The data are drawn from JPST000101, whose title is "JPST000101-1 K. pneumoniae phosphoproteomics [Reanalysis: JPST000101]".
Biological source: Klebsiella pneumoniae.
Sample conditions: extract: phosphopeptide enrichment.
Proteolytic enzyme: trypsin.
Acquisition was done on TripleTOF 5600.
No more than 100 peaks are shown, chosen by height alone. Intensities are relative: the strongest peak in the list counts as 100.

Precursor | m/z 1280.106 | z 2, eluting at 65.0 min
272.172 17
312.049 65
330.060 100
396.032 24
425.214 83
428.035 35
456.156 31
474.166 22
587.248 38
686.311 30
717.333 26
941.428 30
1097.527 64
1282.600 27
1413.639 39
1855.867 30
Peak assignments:
425.214	y3
941.428	y9
1097.527	y11
1282.600	y13
1413.639	y14
1855.867	y18
474.166	b5-H2O
587.248	b6-H2O
686.311	b7-H2O
Top candidate: EM(ox)GTGLVVTELMGQGVSGVTGDYSR
Conf.: 90%
Calculated mass: 2558.1993 Da | Intensity explained: 55% | Residues whose order the peaks leave open: E1-V7, V8-L11, G13-Q14, G15-V16, S17-D22, Y23-R25